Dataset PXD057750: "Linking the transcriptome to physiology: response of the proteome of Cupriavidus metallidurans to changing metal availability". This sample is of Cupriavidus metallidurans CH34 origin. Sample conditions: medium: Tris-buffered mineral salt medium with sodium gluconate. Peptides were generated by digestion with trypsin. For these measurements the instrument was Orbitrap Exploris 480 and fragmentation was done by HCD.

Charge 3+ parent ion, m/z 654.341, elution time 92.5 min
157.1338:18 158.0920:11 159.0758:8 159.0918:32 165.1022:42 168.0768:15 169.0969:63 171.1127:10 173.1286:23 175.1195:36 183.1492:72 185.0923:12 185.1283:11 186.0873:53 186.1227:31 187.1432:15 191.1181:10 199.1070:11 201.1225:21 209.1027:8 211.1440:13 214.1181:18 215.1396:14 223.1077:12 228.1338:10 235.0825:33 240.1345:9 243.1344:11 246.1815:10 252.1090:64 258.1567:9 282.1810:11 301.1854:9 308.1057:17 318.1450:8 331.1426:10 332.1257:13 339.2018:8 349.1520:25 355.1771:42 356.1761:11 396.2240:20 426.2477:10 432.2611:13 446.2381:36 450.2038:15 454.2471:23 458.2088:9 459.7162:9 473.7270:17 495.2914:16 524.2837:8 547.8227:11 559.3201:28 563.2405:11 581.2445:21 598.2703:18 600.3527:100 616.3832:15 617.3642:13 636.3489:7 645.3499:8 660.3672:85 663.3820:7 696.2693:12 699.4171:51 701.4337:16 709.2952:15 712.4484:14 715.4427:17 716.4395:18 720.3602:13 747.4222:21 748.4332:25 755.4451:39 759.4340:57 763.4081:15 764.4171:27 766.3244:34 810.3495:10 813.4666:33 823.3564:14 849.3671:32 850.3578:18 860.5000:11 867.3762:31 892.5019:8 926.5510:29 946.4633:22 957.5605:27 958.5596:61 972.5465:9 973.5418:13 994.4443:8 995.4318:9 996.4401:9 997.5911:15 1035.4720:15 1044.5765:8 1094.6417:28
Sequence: NHPTMQGTPALNVPAWVK - near certain, 99%
Formula: C88H137N25O24S | Calculated mass: 1959.9989 Da | Intensity explained: 34% | Bond coverage: 13 of 17 | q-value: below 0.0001 | Protein match: Phosphoenolpyruvate carboxykinase [GTP] (pckG, Q1LHC7) | Location: 2-19 | Species: Cupriavidus metallidurans
Fragment ions:
mz,ion
159.0918,imm W
235.0825,b2-NH3
246.1815,y2
252.1090,b2
282.1810,internal PAL
355.1771,internal PAW
396.2240,internal PALN
432.2611,y3
450.2038,b4
454.2471,internal VPAW
458.2088,internal PTMQ
495.2914,internal PALNV
547.8227,y10(2+)
563.2405,b5-H2O
581.2445,b5
600.3527,y5
699.4171,y6
709.2952,b6
766.3244,b7
813.4666,y7
849.3671,b8-H2O
850.3578,b8-NH3
867.3762,b8
926.5510,y8
997.5911,y9
1035.4720,b10
1094.6417,y10
Further peaks fit a co-eluting peptide: QGYPIGAMVTLR [z=2] - y1 175.1195, b2 186.0873, b3 349.1520, y7 747.4222, y8 860.5000, y9 957.5605